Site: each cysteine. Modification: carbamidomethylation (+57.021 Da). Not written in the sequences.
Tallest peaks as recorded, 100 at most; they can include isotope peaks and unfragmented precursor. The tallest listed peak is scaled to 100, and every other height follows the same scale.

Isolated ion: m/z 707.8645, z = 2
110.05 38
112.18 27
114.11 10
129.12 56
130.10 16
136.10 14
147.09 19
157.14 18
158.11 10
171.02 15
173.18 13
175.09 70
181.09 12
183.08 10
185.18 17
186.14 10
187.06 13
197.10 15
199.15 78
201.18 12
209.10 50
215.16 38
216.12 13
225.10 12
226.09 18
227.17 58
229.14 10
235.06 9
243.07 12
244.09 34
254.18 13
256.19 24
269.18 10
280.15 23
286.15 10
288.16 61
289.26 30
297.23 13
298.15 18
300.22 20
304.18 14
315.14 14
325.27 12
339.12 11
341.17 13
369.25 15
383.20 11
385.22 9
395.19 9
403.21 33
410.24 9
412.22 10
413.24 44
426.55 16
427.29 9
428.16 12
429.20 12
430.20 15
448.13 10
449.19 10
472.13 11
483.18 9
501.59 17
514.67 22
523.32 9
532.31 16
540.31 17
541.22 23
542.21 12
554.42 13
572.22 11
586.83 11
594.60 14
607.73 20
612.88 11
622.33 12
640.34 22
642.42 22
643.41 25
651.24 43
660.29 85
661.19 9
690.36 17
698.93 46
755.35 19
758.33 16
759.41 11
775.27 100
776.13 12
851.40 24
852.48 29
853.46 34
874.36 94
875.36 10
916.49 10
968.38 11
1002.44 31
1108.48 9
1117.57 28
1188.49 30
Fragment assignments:
175.09  y1 +R
304.18  y2 +E
403.21  y3 +V
532.31  y4 +E
660.29  y5 +Q
775.27  y6 +D
874.36  y7 +V
1002.44  y8 +K
1117.57  y9 +D
1188.49  y10 +A
227.17  b2 +(+26.02)-IS
298.15  b3 +A
413.24  b4 +D
541.22  b5 +K
640.34  b6 +V
755.35  b7 +D
286.15  y2-18
758.33  y6-17
209.10  b2-18
280.15  b3-18
395.19  b4-18
523.32  b5-18
622.33  b6-18
112.18  a1
199.15  a2
385.22  a4 or y3-18
698.93  precursor-18^2+
661.19  y5 13C
776.13  y6 13C
875.36  y7 13C
Peptide: (+26.02)-ISADKVDQEVER - 0.55; else another sequence or form - 0.45
Observed mass: 1413.714 Da

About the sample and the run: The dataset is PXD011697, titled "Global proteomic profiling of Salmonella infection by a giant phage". Origin (species): Salmonella phage SPN3US. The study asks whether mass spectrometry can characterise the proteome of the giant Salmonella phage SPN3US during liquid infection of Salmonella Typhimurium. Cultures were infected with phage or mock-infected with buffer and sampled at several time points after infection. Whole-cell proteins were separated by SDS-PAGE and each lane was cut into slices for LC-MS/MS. Recorded for this sample: material: cells; medium: M9CA medium with glucose. Protease for the digest: trypsin. Run on Orbitrap Fusion Lumos. The fragment scans are low resolution (about ±0.5 m/z).